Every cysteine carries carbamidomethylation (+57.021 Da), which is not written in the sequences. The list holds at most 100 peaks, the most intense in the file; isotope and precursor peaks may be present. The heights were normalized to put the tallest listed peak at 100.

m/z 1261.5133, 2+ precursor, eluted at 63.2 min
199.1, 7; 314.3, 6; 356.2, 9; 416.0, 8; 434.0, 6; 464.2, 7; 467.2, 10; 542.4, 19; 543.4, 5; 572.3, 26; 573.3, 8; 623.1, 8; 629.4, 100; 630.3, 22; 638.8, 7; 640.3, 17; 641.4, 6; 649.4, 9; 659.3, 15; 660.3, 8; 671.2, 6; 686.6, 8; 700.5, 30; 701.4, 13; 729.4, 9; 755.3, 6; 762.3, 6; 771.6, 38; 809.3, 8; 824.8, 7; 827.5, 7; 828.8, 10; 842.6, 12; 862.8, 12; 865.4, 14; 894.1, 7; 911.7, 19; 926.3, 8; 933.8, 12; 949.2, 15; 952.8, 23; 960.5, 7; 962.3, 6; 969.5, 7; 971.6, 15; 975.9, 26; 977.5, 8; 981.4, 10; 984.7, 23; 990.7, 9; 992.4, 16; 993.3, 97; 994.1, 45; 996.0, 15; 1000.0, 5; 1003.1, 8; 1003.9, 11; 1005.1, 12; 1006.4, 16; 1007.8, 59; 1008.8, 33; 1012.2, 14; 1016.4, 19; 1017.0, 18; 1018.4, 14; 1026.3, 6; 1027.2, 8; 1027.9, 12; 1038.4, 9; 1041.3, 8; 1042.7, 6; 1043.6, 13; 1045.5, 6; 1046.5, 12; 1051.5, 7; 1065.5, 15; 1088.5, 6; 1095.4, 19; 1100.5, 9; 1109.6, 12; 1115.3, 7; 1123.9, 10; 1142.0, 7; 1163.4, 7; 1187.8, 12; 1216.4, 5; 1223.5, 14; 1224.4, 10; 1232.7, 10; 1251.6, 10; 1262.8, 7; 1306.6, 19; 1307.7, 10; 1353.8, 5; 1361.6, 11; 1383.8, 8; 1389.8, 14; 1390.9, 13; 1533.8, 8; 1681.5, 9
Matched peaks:
542.4,y5
629.4,y6 +S
700.5,y7 +A
771.6,y8 +A
842.6,y9 +A
971.6,y10 +E
1100.5,y11 +E
1187.8,y12 +S
1389.8,y14 +SD
975.9,y19++
356.2,b3 +(pyro)-QED
572.3,b5 +SE
659.3,b6 +S
729.4,b7-NH3
1115.3,b10-H2O
543.4,y5 13C
573.3,b5 13C
630.3,y6 13C
660.3,b6 13C
701.4,y7 13C
1390.9,y14 13C
Rank 1: (pyro)-QEDSESSEEESDSEEAAASPAQVK
Reliability: 99%
Other possibilities: none close
PTMs: cyclisation to pyroglutamate on the N-terminus; Chemical formula: C99H152N26O51; Theoretical neutral mass: 2521.0100 Da; Mass error: +0.8 ppm; Share of listed intensity explained: 29%; Cleavages seen: 12 of 23; Protein match: Treacle protein (TCOF1, Q13428); Residues: 759-782; Protein's organism: Homo sapiens

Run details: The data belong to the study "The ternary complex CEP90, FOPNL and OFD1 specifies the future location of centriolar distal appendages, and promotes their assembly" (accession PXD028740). The sample derives from Homo sapiens. Experimental condition: strain: HEK293 Flp-In T-REx; material: centrosome-nucleus complexes; extract: streptavidin pull-down (BioID). Proteolysis was carried out with trypsin. Instrument and fragmentation method: Orbitrap Fusion, CID. Fragment masses are of low resolution, good to about 0.5 m/z.